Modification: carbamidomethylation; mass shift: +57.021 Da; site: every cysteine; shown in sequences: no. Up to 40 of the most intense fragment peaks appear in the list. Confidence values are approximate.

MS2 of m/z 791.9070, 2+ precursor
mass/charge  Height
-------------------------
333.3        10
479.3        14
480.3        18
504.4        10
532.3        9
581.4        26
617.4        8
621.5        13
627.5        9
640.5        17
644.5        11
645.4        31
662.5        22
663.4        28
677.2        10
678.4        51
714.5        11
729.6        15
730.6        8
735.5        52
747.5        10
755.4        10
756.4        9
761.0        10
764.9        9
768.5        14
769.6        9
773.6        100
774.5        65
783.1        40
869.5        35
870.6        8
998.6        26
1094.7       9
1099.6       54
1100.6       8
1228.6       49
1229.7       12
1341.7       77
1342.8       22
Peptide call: IKLETETQNYSTR 99%
Error: -0.3 ppm
Protein: Transcription termination factor Rho (rho, A0A0H3KHZ8)
Protein's organism: Staphylococcus aureus
Neutral mass: 1581.799 Da
Ion assignments:
640.5: y5
662.5: y11-H2O(2+)
714.5: b6
735.5: y12(2+)
768.5: y6
769.6: y6 isotope
783.1: precursor-H2O(2+)
869.5: y7
870.6: y7 isotope
998.6: y8
1099.6: y9
1100.6: y9 isotope
1228.6: y10
1229.7: y10 isotope
1341.7: y11
1342.8: y11 isotope

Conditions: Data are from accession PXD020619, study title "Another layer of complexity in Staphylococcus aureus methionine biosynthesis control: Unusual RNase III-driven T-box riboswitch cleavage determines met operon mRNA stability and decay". The sample was prepared from Staphylococcus aureus subsp. aureus str. Newman. The enzyme used for digestion was trypsin. Fragmentation | CID. Fragment masses are of low resolution, good to about 0.5 m/z.